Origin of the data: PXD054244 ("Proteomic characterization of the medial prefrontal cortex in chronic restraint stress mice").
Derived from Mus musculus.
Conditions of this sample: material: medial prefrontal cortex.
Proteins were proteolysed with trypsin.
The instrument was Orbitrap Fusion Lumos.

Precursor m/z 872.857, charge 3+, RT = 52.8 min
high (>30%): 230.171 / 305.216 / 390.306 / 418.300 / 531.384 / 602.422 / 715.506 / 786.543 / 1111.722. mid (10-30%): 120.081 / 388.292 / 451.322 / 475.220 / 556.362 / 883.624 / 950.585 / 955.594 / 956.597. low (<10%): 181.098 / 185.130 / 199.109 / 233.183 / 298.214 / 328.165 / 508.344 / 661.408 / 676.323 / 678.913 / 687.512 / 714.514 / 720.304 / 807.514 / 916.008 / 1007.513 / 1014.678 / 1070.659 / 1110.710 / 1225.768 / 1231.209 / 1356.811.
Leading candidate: (+304.21)-ILALAPTFEMNPMK(+304.21)K(+304.21), probability 0.99
Mods: a TMTpro tag on the N-terminus, a TMTpro tag on K14 and a TMTpro tag on K15
Elemental formula: C102[13C]21H205N21[15N]6O29S2
Bonds covered: 11 of 14
From protein: Contactin-1 (Cntn1, P12960)
Position in protein: 408-422
Measured neutral mass: 2615.549 Da
Residues whose order the peaks leave open: P6-E9
Fragment annotation:
120.081	immonium F
181.098	int PT-18
185.130	int LA
199.109	int PT
298.214	int LAL
305.216	intact tag
390.306	a1
418.300	b1
451.322	y1
475.220	int PTFE
531.384	b2
556.362	y4^2
602.422	b3
661.408	int PMK(+304.21)
678.913	y6^2
687.512	a4
715.506	b4
720.304	int PTFEMN
786.543	b5
883.624	y2
916.008	y10^2
1014.678	y3
1111.722	y4
1225.768	y5
1356.811	y6